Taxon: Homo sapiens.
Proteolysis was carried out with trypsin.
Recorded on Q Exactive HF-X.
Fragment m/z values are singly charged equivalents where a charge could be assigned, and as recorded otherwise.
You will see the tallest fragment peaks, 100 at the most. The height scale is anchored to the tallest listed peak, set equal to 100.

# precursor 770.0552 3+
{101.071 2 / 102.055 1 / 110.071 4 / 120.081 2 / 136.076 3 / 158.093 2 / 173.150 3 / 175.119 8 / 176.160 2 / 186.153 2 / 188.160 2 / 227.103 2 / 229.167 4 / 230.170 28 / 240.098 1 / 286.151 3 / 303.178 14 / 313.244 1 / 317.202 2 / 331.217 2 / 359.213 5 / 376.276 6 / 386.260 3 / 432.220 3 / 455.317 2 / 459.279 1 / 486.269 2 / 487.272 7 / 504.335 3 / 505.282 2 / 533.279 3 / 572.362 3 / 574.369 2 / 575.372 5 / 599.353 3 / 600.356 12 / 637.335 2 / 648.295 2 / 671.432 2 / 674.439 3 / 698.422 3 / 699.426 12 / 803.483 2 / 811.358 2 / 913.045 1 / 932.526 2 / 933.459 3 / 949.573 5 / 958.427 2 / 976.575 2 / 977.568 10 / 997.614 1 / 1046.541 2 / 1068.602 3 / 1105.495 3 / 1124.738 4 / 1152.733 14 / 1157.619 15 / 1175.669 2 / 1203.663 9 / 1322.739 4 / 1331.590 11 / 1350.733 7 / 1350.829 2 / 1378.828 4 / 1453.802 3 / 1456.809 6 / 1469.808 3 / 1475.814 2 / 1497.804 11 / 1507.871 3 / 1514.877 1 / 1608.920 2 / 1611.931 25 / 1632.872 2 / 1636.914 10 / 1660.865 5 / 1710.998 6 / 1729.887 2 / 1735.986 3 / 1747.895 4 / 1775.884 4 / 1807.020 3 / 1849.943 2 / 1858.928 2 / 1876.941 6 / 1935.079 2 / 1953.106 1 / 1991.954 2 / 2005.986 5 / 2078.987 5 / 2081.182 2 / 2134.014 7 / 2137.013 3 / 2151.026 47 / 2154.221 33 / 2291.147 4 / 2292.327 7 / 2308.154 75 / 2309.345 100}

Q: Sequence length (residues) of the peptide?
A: Number of residues: 15.

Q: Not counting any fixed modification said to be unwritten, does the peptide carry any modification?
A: Yes, it is modified: a TMT 6/10/11-plex tag on the N-terminus and a TMT 6/10/11-plex tag on K5.

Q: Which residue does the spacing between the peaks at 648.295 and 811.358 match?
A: Peak-to-peak difference 163.063; matches tyrosine (Y), residue mass 163.063.

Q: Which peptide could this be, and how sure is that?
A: [+229.1629]-SSESK[+229.1629]PEFFYSEEQR
Reliability: 99%

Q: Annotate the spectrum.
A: y1 +R 175.119, y2 +Q 303.178, y3 +E 432.220, y5 +SE 648.295, y6 +Y 811.358, y7 +F 958.427, y8 +F 1105.495, y10 +PE 1331.590, y12 +SK[+229.1629] 1775.884, y14 +SE 1991.954, b1 +[+229.1629]-S 317.202, b3 +SE 533.279, b5 +SK[+229.1629] 977.568, b7 +PE 1203.663, b8 +F 1350.733, b9 +F 1497.804, b10 +Y 1660.865, b11 +S 1747.895, b12 +E 1876.941, b13 +E 2005.986, y1-NH3 158.093, y2-NH3 286.151, b11-H2O 1729.887, b12-H2O 1858.928, a3 505.282, a5 949.573, a7 1175.669, a8 1322.739, a9 1469.808, a10 1632.872, prec 2308.154, imm. Q 101.071, imm. E 102.055, imm. F 120.081, imm. Y 136.076, intact tag 230.170